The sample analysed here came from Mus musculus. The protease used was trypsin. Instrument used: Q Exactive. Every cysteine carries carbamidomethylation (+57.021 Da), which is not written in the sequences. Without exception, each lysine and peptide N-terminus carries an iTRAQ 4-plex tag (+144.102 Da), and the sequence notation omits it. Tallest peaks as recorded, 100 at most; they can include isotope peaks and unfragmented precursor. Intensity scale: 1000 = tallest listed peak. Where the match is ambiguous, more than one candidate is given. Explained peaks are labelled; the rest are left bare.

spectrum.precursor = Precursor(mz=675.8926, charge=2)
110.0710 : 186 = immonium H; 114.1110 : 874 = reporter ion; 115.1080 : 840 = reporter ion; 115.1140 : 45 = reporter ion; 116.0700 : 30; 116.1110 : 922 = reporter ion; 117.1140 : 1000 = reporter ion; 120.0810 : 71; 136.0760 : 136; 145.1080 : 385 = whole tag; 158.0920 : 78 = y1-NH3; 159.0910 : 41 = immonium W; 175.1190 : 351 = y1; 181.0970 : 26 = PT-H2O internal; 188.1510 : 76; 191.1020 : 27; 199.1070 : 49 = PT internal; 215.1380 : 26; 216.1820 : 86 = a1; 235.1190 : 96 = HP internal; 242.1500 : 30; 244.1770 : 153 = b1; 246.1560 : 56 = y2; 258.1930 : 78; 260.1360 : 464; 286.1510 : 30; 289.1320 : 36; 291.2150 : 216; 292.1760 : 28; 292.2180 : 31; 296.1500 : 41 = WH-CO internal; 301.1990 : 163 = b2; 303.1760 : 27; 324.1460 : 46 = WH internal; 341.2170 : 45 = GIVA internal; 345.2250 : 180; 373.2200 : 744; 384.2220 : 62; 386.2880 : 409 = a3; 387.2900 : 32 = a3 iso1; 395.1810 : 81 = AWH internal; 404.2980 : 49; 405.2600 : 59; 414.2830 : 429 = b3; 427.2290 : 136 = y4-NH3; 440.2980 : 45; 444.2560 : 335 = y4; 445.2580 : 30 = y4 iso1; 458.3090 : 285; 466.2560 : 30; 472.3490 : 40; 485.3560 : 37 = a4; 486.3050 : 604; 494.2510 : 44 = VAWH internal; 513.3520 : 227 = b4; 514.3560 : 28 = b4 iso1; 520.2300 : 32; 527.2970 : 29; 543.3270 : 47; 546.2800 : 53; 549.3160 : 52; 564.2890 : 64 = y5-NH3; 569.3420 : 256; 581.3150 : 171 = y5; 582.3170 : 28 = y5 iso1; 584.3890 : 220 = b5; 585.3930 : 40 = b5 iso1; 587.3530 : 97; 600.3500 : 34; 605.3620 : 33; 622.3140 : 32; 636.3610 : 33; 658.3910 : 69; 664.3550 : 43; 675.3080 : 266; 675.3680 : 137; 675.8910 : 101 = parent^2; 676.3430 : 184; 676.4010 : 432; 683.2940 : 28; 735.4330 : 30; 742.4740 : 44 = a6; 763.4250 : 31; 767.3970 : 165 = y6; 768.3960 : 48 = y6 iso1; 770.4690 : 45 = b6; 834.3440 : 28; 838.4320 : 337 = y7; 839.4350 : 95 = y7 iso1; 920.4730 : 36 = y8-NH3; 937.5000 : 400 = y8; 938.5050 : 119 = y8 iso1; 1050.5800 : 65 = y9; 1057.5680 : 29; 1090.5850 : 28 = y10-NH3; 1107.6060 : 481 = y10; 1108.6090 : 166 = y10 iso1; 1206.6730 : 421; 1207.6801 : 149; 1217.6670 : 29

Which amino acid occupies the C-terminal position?
Arginine, i.e. R.

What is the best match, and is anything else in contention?
VGIVAWHPTAR
Est. probability: 0.99

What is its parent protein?
Coronin-1C (Coro1c, Q9WUM4), residues 133 to 143.